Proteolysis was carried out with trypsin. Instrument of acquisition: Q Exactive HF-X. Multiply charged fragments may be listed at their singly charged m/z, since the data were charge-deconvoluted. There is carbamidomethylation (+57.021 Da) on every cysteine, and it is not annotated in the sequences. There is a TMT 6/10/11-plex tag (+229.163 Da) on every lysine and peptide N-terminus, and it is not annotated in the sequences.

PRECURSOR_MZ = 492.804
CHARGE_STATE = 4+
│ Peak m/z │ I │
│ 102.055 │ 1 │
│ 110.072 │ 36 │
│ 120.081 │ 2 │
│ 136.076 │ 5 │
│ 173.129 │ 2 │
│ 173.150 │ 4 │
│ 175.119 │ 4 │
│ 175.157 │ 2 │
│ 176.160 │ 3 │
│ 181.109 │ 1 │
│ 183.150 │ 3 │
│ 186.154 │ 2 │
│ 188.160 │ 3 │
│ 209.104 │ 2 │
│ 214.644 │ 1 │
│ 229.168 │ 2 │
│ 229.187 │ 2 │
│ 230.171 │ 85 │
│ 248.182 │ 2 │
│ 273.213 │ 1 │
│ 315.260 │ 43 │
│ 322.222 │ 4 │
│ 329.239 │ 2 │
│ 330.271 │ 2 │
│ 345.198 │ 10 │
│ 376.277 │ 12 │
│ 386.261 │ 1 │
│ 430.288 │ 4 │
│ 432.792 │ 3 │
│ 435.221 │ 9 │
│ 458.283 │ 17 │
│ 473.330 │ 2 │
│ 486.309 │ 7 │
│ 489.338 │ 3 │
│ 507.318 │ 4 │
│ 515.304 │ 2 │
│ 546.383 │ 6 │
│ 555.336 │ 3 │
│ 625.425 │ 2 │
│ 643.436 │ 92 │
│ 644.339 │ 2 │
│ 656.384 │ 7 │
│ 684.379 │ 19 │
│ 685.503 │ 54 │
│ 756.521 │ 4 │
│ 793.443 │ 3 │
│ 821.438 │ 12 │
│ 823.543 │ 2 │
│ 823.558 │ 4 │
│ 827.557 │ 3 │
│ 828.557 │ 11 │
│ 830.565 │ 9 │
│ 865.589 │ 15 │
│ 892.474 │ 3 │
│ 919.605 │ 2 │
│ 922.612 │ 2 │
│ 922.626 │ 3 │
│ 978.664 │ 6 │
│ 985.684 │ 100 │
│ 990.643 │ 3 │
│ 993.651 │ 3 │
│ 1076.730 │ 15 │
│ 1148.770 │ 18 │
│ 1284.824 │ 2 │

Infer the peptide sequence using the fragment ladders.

Neutral mass 1967.187 Da (precursor m/z 492.804, 4+).

Take water plus a proton (19.018) as the start and read the y series from the C-terminus:
y1 376.277: +357.259 = K(+229.16)
y2 507.318: +131.041 = M
y 1076.730: +569.412 = a gap, left open
y 1284.824: +208.094 = possibly A + H (order not shown)
MH+ exceeds the last y ion by 683.37, corresponding to a gap, left open

b ladder, starting at 1.007 for a proton, read from the N-terminus:
b1 345.198: +344.191 = D with the terminal +229.16
b2 458.283: +113.085 = L/I
b3 555.336: +97.053 = P
b4 684.379: +129.043 = E
b5 821.438: +137.059 = H
b6 892.474: +71.036 = A

Partial sequence: DLPEHA[569.412 Da]MK. Read L as L or I.

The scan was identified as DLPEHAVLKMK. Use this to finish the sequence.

569.412 Da is VLK(+229.16), whose residues add up to 569.410.
The whole peptide comes to 1967.185 Da, against 1967.187 measured.

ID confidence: confident
Peaks accounted for:
y1 376.277
y2 507.318
y3++ 432.792
y4++ 489.338
y5 1076.730
y7 1284.824
b1 345.198
b2 458.283
b3 555.336
b4 684.379
b5 821.438
b6 892.474
a2 430.288
a4 656.384
a5 793.443
immonium E 102.055
immonium H 110.072
tag ion 230.171